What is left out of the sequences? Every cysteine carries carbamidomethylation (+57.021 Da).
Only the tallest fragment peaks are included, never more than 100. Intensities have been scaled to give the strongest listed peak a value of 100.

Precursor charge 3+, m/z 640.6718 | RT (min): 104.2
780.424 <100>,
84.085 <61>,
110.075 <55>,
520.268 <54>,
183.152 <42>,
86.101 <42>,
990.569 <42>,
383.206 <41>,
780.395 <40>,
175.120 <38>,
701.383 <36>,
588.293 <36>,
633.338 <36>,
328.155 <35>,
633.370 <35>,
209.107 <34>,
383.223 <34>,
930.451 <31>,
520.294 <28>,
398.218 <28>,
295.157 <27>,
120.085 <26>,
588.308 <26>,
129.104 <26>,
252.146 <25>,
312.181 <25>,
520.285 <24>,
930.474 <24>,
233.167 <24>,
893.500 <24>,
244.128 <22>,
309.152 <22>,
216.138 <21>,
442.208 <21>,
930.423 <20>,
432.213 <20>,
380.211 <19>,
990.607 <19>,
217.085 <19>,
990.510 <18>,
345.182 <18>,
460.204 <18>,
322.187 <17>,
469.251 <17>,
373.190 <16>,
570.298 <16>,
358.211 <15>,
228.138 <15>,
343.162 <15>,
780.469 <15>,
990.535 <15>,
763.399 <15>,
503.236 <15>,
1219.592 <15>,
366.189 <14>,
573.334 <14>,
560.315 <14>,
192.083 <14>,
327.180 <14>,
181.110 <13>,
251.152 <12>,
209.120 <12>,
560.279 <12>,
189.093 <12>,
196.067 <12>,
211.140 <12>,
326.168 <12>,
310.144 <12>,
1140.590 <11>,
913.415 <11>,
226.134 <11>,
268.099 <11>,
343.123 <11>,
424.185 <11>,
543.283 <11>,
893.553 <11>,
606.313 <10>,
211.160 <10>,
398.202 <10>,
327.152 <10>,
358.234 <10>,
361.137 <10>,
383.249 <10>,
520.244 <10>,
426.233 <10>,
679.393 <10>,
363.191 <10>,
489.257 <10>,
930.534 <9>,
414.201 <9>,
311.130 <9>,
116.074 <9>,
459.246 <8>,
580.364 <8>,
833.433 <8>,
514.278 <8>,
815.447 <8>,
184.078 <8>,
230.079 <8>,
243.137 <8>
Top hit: KSESGVINDPIFIHAHR - confident, 99%
Molecular formula: C85H134N26O25
Intensity explained: 37%
Backbone bonds with an ion: 12 of 16
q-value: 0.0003
Species: Helicobacter pylori
Assigned peaks: 175.120 y1, 216.138 b2, 244.128 SGV internal, 295.157 y2-NH3, 312.181 y2, 322.187 IHA internal, 328.155 b3-NH3, 343.162 IND internal, 345.182 b3, 358.211 PIF internal, 361.137 SESG internal, 366.189 y3-NH3, 398.218 FIH internal, 414.201 b4-H2O, 432.213 b4, 459.246 IHAH internal, 520.268 y4, 570.298 b6-H2O, 588.293 b6, 633.370 y5, 679.393 PIFIHA internal, 701.383 b7, 763.399 y6-NH3, 780.424 y6, 893.500 y7, 913.415 b9-NH3, 930.451 b9, 990.569 y8, 1140.590 b11

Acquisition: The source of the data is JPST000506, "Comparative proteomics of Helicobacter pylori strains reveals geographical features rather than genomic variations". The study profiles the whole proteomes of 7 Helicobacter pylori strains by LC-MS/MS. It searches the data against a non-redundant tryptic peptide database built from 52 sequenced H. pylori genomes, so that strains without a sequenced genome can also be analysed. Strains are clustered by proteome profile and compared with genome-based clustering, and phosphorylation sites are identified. Sample conditions: organism: Helicobacter pylori. Digestion protease: trypsin.